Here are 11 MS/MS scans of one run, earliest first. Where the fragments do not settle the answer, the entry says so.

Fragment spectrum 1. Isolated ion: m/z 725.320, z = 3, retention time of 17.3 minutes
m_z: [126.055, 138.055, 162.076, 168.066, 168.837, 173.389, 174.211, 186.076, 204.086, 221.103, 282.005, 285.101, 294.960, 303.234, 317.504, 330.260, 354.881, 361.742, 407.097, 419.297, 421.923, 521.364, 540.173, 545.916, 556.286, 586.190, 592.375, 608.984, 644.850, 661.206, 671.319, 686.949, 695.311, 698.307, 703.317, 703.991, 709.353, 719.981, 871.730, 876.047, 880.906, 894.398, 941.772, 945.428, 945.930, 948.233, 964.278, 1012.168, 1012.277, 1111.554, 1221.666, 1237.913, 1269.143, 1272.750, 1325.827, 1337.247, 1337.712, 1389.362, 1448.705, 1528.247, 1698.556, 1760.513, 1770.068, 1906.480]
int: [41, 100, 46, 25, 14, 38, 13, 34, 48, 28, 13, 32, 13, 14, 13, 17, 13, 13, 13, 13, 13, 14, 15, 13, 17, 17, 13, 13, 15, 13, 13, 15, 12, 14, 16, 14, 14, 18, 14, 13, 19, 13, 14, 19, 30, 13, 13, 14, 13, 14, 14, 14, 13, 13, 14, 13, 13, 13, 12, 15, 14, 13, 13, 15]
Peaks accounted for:
  709.353 y8
  1111.554 y11 +HHK
  556.286 y11^2
  880.906 y18^2
  945.428 y19^2 +E
  285.101 b2 +M[Oxidation]H
  586.190 b5 +EGD
  221.103 b2-64
  703.991 parent-64^3
  945.930 y19^2 M+1
Sequence: M[Oxidation]HEGDEGPGHHHKPGLGE[Dehydrated]GTP (confidence 0.25); alternatively M[Oxidation]HEGDEGPGHHHKPGLGEGT[Dehydrated]P (confidence 0.10)
The site of the modification is ambiguous.

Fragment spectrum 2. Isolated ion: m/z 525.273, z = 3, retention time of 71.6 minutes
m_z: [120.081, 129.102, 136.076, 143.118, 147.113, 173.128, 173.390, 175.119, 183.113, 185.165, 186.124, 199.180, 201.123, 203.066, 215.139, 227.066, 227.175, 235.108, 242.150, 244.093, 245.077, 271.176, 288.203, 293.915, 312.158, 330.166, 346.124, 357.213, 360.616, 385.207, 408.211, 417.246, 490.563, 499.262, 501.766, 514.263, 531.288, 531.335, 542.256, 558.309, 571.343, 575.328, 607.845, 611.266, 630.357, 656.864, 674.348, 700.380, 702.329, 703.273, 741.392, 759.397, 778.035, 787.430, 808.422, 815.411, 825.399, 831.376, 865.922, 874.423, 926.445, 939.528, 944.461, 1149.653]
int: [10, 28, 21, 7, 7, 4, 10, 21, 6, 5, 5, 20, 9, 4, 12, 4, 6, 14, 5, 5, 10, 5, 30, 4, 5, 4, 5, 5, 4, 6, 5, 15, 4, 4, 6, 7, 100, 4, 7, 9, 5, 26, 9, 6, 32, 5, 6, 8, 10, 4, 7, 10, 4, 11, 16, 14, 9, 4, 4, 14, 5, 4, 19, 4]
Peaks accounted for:
  175.119 y1 +R
  288.203 y2 +I
  417.246 y3 +E
  531.288 y4 +N
  630.357 y5 +V
  759.397 y6 +E
  357.213 b3 +VKD[Methyl]
  815.411 b7
  408.211 b7^2
  944.461 b8 +E
  271.176 y2-17
  514.263 y4-17
  741.392 y6-18
  926.445 b8-18
  173.128 internal-LS-28
  183.113 internal-LS-18
  201.123 internal-LS
  244.093 internal-NE
  312.158 internal-D[Methyl]LS-18
  330.166 internal-D[Methyl]LS
  346.124 internal-SEE
Sequence: VKD[Methyl]LSEEEVNEIR (confidence 0.70); alternatively VK[Methyl]DLSEEEVNEIR (confidence 0.10)
The site of the modification is ambiguous.

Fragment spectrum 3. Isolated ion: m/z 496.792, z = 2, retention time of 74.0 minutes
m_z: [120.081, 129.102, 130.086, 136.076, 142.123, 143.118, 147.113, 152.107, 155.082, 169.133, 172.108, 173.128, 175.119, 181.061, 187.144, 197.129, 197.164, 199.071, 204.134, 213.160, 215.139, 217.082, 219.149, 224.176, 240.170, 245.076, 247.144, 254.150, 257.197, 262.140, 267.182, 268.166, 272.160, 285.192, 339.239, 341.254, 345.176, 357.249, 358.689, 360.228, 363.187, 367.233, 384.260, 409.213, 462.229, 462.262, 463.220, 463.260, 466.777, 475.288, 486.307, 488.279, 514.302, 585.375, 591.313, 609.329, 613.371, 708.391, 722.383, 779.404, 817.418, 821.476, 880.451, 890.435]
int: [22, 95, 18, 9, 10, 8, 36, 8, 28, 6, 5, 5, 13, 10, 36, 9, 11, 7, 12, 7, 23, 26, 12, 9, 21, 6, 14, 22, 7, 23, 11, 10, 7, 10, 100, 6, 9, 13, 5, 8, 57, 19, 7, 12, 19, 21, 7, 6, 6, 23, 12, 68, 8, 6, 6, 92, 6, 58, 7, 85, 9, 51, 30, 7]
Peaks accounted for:
  147.113 y1 +K
  262.140 y2 +D
  363.187 y3 +T
  609.329 y5 +FV
  708.391 y6 +V
  821.476 y7 +L
  172.108 b1 +[Carbamyl]-K
  285.192 b2 +L
  384.260 b3 +V
  129.102 y1-18
  130.086 y1-17
  345.176 y3-18
  591.313 y5-18
  267.182 b2-18
  268.166 b2-17
  367.233 b3-17
  514.302 b4-17
  613.371 b5-17
  257.197 a2
  488.279 parent-17^2
  199.071 internal-TD-18
  213.160 internal-LV
  217.082 internal-TD
  219.149 internal-VF-28
  247.144 internal-VF
  360.228 internal-LVF
  463.220 internal-FVTD
  120.081 F immonium
Sequence: [Carbamyl]-KLVFVTDK (confidence 0.90)

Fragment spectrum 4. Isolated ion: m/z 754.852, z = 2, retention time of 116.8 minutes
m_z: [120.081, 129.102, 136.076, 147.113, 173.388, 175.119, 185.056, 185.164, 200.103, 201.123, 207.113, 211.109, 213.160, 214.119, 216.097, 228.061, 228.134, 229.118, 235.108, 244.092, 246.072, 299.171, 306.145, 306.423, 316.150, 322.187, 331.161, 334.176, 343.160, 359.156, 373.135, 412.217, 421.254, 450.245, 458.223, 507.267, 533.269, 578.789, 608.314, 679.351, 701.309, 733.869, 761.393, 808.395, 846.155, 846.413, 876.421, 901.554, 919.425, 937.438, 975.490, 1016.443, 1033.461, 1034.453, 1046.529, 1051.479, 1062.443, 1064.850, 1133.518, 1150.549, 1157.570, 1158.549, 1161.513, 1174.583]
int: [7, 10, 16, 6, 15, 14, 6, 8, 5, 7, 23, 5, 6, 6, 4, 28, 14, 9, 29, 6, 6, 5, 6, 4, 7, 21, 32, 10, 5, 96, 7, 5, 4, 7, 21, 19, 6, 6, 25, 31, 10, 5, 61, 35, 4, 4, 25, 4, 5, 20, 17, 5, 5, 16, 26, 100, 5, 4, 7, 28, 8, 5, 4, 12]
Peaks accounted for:
  175.119 y1 +R
  322.187 y2 +F
  450.245 y3 +Q
  507.267 y4 +G
  608.314 y5 +T
  679.351 y6 +A
  808.395 y7 +E
  937.438 y8 +E
  1051.479 y9 +N
  1150.549 y10 +V
  246.072 b2 +[Carbamyl]-SD
  359.156 b3 +L
  458.223 b4 +V
  701.309 b6 +NE
  919.425 y8-18
  1033.461 y9-18
  1034.453 y9-17
  1133.518 y10-17
  228.061 b2-18
  331.161 a3
  185.164 internal-LV-28
  201.123 internal-DL-28
  213.160 internal-LV
  214.119 internal-VN
  216.097 internal-NE-28
  229.118 internal-DL
  244.092 internal-NE
  343.160 internal-VNE
  373.135 internal-NEE
  120.081 F immonium
Sequence: [Carbamyl]-SDLVNEEATGQFR (confidence 0.90)

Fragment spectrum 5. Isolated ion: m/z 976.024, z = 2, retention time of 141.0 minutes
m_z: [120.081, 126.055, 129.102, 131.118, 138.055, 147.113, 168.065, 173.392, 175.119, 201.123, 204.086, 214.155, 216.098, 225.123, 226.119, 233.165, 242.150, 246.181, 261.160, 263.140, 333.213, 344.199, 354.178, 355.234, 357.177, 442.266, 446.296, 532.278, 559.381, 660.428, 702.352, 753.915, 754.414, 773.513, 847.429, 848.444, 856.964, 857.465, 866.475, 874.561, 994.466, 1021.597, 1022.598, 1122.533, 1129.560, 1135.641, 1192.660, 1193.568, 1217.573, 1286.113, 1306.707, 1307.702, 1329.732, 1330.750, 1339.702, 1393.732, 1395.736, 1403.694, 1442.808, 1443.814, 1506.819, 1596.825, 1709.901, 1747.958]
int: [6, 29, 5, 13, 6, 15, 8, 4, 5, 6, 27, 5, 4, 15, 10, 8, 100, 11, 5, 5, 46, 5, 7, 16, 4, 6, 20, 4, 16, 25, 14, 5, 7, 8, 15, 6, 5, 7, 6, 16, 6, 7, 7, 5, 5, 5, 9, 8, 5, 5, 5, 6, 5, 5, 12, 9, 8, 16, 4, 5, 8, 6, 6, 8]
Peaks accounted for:
  147.113 y1 +K
  246.181 y2 +V
  333.213 y3 +S
  446.296 y4 +L
  559.381 y5 +L
  660.428 y6 +T
  773.513 y7 +L
  874.561 y8 +T
  1021.597 y9 +M[Oxidation]
  1135.641 y10 +N
  1192.660 y11 +G
  1596.825 y13 +SN[HexNAc]
  1709.901 y14 +L
  242.150 b2 +LQ
  355.234 b3 +L
  442.266 b4 +S
  129.102 y1-18
  225.123 b2-17
  214.155 a2
  201.123 internal-LS
  1022.598 y9 M+1
Sequence: LQLSN[HexNAc]GNM[Oxidation]TLTLLSVK (confidence 0.60); alternatively LQLS[HexNAc]NGNM[Oxidation]TLTLLSVK (confidence 0.25)
The site of the modification is ambiguous.

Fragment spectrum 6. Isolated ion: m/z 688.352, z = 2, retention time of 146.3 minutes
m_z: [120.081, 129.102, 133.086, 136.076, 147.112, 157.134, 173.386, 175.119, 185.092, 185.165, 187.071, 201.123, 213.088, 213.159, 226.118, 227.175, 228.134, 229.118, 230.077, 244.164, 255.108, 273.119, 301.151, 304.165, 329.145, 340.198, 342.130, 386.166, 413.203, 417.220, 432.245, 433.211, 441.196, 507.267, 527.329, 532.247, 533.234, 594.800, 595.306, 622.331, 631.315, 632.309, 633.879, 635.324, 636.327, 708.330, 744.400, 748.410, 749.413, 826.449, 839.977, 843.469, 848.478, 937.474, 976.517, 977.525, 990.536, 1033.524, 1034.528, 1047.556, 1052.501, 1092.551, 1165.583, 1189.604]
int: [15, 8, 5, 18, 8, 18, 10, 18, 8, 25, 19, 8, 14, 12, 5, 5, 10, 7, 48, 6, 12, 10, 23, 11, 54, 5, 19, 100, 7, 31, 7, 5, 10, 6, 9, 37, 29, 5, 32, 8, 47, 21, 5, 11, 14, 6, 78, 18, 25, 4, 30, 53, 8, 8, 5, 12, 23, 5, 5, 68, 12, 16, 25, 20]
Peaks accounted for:
  175.119 y1 +R
  417.220 y3 +NQ
  532.247 y4 +D
  631.315 y5 +V
  744.400 y6 +L
  843.469 y7 +V
  990.536 y8 +F
  1047.556 y9 +G
  230.077 b2 +[Carbamyl]-GE
  329.145 b3 +V
  386.166 b4 +G
  533.234 b5 +F
  632.309 b6 +V
  826.449 b8-18
  301.151 a3
  185.165 internal-VL-28
  201.123 internal-EV-28
  213.159 internal-VL
  229.118 internal-EV
  304.165 internal-VGF
  433.211 internal-EVGF
  120.081 F immonium
Sequence: [Carbamyl]-GEVGFVLVDNQR (confidence 0.90)

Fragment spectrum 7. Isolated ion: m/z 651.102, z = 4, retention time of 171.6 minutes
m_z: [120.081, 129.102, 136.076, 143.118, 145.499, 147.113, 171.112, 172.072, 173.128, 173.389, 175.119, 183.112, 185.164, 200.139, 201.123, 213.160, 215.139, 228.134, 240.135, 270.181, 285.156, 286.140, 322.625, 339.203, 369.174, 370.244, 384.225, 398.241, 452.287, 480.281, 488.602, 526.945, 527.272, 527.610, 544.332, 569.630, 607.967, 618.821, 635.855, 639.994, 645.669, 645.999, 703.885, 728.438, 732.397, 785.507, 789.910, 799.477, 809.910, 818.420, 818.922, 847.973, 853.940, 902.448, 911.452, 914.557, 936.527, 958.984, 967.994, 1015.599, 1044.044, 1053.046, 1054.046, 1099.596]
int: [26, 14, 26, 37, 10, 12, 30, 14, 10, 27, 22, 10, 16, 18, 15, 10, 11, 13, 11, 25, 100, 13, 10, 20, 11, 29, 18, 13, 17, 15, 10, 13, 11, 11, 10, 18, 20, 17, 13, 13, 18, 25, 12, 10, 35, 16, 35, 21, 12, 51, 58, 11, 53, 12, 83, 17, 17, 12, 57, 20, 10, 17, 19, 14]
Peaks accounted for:
  175.119 y1 +R
  728.438 y6
  799.477 y7 +A
  1099.596 y9 +YH
  703.885 y12^2 +HGL
  732.397 y13^2 +G
  488.602 y13^3
  789.910 y14^2 +N[Deamidated]
  526.945 y14^3
  818.420 y15^2 +G
  853.940 y16^2 +A
  569.630 y16^3
  911.452 y17^2 +D
  607.967 y17^3
  967.994 y18^2 +L
  645.669 y18^3
  1053.046 y20^2 +GI
  171.112 b2 +IG
  285.156 b3 +N
  398.241 b4 +L
  370.244 y3-17
  809.910 y15-17^2
  902.448 y17-18^2
  958.984 y18-18^2
  1044.044 y20-18^2
  480.281 b5-17
  143.118 a2
  172.072 internal-GN
  185.164 internal-LV-28
  200.139 internal-NL-28
  213.160 internal-LV
  228.134 internal-NL
  270.181 internal-LVG
  384.225 internal-GNLV
  136.076 Y immonium
  645.999 y18^3 M+1
  818.922 y15^2 M+1
Sequence: IGNLVGILDAGN[Deamidated]GHGLYHANINVLR (confidence 0.98)

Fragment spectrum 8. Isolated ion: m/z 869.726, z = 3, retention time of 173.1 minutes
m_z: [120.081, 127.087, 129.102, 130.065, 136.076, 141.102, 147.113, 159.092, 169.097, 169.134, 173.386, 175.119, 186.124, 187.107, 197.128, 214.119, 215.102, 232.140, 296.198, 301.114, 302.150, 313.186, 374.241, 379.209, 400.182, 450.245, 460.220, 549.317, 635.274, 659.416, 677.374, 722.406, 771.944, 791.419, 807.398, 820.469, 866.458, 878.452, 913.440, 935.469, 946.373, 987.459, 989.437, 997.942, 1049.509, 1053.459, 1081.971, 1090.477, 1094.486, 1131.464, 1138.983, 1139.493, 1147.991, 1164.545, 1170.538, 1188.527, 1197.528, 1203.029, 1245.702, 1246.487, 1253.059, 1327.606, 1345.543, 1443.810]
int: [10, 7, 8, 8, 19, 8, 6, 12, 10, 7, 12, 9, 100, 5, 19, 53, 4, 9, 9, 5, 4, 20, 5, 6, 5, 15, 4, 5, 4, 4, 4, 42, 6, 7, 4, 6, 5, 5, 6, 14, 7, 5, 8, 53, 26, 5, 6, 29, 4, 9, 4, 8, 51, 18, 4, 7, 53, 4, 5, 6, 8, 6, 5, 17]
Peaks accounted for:
  175.119 y1 +R
  232.140 y2 +G
  379.209 y3 +F
  450.245 y4 +A
  549.317 y5 +V
  677.374 y6 +Q
  791.419 y7 +N
  878.452 y8 +S
  935.469 y9 +G
  1049.509 y10 +N
  1164.545 y11 +D
  1327.606 y12 +Y
  1147.991 y20^2
  1197.528 y21^2 +V
  214.119 b2 +NV
  313.186 b3 +V
  635.274 b6 +D[Cation:Na]GQ
  1094.486 b10
  1138.983 y20-18^2
  1139.493 y20-17^2
  1188.527 y21-18^2
  186.124 a2
  460.220 internal-PFTN
  120.081 F immonium
  136.076 Y immonium
  159.092 W immonium
Sequence: NVVDGQPFTNWYDNGSNQVAFGR with a sodium ion in place of a proton (+21.982 Da) (unlocalised) (confidence 0.90)

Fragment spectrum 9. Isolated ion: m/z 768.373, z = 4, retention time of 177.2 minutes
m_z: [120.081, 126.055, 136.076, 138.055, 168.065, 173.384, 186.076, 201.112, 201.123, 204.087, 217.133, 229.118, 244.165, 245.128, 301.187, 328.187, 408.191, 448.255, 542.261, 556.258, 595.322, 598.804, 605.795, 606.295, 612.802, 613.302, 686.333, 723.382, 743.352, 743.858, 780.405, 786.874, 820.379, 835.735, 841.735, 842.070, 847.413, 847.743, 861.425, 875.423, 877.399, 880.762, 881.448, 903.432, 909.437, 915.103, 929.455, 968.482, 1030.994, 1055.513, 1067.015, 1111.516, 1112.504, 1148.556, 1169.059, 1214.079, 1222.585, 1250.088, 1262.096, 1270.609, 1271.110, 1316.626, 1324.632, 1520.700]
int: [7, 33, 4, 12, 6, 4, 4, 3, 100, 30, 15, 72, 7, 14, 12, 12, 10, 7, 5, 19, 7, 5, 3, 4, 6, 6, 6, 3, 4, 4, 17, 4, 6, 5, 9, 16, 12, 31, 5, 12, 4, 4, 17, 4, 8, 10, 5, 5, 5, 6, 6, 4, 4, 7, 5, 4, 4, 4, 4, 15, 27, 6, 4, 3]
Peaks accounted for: none
Sequence: unassigned

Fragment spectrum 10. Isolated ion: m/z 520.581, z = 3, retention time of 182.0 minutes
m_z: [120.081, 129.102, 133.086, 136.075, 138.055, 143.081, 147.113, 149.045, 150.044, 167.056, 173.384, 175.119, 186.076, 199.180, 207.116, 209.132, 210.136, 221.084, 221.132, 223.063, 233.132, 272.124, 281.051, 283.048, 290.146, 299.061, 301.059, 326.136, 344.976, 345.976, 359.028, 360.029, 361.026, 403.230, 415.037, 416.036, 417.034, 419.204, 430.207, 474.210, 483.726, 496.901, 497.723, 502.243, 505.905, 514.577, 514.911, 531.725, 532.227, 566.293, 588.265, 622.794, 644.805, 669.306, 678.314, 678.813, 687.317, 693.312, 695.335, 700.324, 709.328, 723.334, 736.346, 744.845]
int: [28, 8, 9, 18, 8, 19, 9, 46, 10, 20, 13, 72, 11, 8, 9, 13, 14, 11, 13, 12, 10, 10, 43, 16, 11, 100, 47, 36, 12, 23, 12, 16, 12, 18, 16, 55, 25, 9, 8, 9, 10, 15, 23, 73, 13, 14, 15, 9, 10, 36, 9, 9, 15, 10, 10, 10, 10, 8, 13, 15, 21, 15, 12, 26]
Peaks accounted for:
  175.119 y1 +R
  290.146 y2 +D
  403.230 y3 +L
  566.293 y4 +Y
  695.335 y5 +E
  531.725 y8^2 +D[Cation:Ca]LT
  588.265 y9^2 +L
  644.805 y10^2 +I
  430.207 y10^3
  709.328 y11^2 +E
  744.845 y12^2 +A
  496.901 y12^3
  143.081 b2 +AA
  272.124 b3 +E
  678.314 y5-17
  700.324 y11-18^2
  514.577 parent-18^3
  136.075 Y immonium
  514.911 parent-18^3 M+1
  532.227 y8^2 M+1
Sequence: AAEILDLTEYLDR + a calcium ion in place of two protons (+37.947 Da) (site open) (confidence 0.90)

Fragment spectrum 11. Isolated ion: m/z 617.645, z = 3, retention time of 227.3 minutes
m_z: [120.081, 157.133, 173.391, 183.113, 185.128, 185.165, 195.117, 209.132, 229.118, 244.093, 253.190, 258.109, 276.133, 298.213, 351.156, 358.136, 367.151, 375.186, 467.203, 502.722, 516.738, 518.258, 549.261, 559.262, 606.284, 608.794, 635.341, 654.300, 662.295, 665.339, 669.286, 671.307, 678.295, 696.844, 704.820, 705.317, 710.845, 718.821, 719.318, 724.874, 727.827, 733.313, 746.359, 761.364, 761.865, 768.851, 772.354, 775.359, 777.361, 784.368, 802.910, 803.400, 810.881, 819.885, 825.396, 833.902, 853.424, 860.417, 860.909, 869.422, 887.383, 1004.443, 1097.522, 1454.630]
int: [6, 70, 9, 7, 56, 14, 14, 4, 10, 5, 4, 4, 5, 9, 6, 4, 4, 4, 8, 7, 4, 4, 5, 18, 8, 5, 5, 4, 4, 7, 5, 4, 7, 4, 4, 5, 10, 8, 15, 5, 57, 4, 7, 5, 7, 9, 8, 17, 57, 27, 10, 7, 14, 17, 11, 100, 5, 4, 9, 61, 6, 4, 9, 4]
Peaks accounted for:
  375.186 y3 +QEV
  635.341 y5 +LF
  887.383 y7 +D[Cation:Ca]V
  1097.522 y9 +PL
  185.128 b2 +LA
  298.213 b3 +L
  229.118 y2-18
  157.133 a2
  358.136 internal-NEN
  518.258 internal-LFQE
  120.081 F immonium
Sequence: LALVNENPLDVLFQEV + a calcium ion in place of two protons (+37.947 Da) (site open) (confidence 0.40)

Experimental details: The sample: organism: human gut microbiota; material: fecal microbes (stool). Digestion of the proteins employed trypsin. Data were collected with HCD fragmentation on Orbitrap Fusion.